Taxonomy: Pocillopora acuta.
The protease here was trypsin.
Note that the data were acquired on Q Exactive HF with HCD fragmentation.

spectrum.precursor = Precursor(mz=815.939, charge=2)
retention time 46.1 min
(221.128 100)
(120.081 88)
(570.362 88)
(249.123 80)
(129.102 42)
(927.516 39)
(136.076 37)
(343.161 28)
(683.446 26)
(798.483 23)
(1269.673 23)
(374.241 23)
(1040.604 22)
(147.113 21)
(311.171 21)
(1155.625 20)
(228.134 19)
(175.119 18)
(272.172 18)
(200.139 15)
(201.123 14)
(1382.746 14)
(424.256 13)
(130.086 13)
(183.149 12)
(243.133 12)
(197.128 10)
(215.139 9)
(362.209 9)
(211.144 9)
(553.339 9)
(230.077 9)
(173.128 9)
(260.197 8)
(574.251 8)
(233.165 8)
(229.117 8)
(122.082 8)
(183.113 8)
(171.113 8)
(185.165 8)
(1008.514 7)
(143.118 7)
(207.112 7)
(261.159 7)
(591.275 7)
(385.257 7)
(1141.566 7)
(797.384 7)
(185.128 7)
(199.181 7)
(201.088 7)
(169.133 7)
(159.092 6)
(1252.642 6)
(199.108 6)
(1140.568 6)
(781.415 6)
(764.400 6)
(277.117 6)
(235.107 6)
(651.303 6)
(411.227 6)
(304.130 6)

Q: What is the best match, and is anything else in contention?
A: TFLNDLEDLPVNIK
Est. probability: 0.99

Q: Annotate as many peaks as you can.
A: 221.128: a2 | 120.081: immonium F | 570.362: y5 | 249.123: b2 | 129.102: y1-H2O | 927.516: y8 | 343.161: internal LND | 683.446: y6 | 798.483: y7 | 1269.673: y11 | 374.241: y3 | 1040.604: y9 | 147.113: y1 | 311.171: internal PVN | 1155.625: y10 | 228.134: internal LN | 200.139: internal LN-CO | 201.123: internal DL-CO | 1382.746: y12 | 424.256: internal LPVN | 130.086: y1-NH3 | 183.149: internal LP-CO | 243.133: internal LE | 197.128: internal PV | 215.139: internal LE-CO | 362.209: b3 | 211.144: internal LP | 553.339: y5-NH3 | 230.077: internal ND | 260.197: y2 | 574.251: b5-NH3 | 233.165: internal FL-CO | 229.117: internal DL | 261.159: internal FL | 591.275: b5 | 1141.566: b10-H2O 13C | 169.133: internal PV-CO | 1252.642: y11-NH3 | 1140.568: b10-H2O

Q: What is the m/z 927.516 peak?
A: m/z 927.516 represents y8, namely the last 8 residues (EDLPVNIK), charge 1+.

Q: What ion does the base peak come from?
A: Peak m/z 221.128 -> a2: the first 2 residues (TF), charge 1+, minus CO.

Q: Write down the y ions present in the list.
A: y1, y2, y3, y5, y6, y7, y8, y9, y10, y11 and y12.